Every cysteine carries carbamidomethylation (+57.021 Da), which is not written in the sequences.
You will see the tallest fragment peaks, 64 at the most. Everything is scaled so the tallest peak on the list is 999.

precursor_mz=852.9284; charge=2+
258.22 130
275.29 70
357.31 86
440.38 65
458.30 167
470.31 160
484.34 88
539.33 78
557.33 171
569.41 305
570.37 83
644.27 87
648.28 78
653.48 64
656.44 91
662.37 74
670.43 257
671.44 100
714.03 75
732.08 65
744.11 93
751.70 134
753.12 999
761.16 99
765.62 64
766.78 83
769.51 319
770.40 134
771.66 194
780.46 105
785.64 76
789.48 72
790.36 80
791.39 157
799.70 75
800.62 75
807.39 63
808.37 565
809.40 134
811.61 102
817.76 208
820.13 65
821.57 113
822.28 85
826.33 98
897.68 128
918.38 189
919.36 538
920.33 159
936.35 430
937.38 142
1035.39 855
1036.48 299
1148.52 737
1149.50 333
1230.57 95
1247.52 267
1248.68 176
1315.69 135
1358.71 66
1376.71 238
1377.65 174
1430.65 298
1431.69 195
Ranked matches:
1. TVKEVLVQCEEDQK: 0.99
Formula: C71H121N19O27S
Calculated mass: 1703.8400 Da
Precursor error: +1.3 ppm
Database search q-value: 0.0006
Species: Drosophila melanogaster
Annotated peaks: {"275.29": "y2", "648.28": "y5", "808.37": "y6", "936.35": "y7", "1035.39": "y8", "1148.52": "y9", "1247.52": "y10", "1376.71": "y11", "753.12": "y12^2+", "458.30": "b4", "557.33": "b5", "670.43": "b6", "769.51": "b7", "897.68": "b8", "1315.69": "b11", "1430.65": "b12", "258.22": "y2-NH3", "790.36": "y6-H2O", "791.39": "y6-NH3", "918.38": "y7-H2O", "919.36": "y7-NH3", "1230.57": "y10-NH3", "1358.71": "y11-H2O", "539.33": "b5-H2O", "653.48": "b6-NH3", "671.44": "b6 isotope", "770.40": "b7 isotope", "809.40": "y6 isotope", "920.33": "y7-NH3 isotope", "937.38": "y7 isotope", "1036.48": "y8 isotope", "1149.50": "y9 isotope", "1248.68": "y10 isotope", "1377.65": "y11 isotope", "1431.69": "b12 isotope"}

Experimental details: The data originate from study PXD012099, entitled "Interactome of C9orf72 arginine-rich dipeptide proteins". The sample material stems from Drosophila melanogaster. Tandem affinity purification (protein G/streptavidin GSTAP tag, TEV cleavage) of dipeptide proteins from fly heads; trypsin digestion; C8 tip cleanup; nanoLC C18 90 min gradient; LTQ Orbitrap Velos top-15 DDA with CID; Mascot search. Experimental condition: material: brain (adult neurons); genotype: elavGS-driven polyPR (90-100 repeats) with GSTAP tag; treatment: bait: polyPR; extract: tandem affinity purification (GSTAP). Enzyme: trypsin. Fragment spectra were generated by CID and measured on LTQ Orbitrap Velos. MS2 resolution: low (0.5 m/z tolerance).